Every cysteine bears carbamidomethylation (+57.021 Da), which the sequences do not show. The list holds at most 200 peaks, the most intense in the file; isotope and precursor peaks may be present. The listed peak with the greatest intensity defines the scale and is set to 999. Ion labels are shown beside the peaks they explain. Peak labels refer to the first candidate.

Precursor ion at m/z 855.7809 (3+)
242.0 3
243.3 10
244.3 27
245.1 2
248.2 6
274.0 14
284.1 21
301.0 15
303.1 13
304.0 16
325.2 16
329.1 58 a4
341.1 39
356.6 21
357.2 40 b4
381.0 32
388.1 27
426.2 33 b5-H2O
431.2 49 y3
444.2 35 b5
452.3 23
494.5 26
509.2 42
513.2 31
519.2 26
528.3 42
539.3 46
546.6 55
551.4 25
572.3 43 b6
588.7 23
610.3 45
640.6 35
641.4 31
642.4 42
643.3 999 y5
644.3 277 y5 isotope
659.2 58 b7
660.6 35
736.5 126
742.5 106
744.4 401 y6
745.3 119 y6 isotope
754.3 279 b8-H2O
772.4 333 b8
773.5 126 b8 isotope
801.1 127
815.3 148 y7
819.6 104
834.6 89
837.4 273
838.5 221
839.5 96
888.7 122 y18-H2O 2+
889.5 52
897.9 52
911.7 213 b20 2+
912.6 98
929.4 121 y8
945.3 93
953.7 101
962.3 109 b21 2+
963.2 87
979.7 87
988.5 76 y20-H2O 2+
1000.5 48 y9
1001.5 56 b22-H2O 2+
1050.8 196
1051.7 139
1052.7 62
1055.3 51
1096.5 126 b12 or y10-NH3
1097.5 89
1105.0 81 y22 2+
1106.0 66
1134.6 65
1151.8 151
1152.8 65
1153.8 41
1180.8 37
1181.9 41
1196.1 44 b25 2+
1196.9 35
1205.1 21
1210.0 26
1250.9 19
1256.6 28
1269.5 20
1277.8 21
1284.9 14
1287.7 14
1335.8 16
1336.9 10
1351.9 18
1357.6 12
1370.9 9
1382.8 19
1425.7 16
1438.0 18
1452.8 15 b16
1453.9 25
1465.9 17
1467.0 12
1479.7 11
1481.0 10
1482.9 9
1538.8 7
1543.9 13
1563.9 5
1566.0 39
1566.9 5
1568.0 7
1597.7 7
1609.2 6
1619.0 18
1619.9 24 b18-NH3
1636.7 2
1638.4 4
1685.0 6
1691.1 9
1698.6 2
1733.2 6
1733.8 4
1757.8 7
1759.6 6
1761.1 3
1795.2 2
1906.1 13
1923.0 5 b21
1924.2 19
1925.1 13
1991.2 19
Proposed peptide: DAGLSQSIPVGALATALANATPDQQR
Probability: 0.99
Modifications: none
Monoisotopic mass: 2564.3194 Da
Bond coverage: 13 of 25
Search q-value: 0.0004
Protein: Polyadenylate-binding protein (D5086_0000107560, A0A4V6A9R0)
Position in protein: 539-564
Neutral mass: 2564.321 Da
Order taken from the database: D1-L4, P9-A16, P22-D23

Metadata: Sample: Populus tremula x Populus alba. The study asks whether poplar LYM2 paralogs and PcLYM2-2 splice variants are made as proteins and bind chitin. Leaf protein extracts of soil-grown grey poplar were enriched on chitin magnetic beads, and the pull-downs were separated by SDS-PAGE, digested in-gel and analysed by LC-MS/MS; there is no control group. The proteins underwent trypsin digestion. Data acquired on LTQ Orbitrap Velos. Fragments were measured at unit resolution, so match them within 0.5 m/z.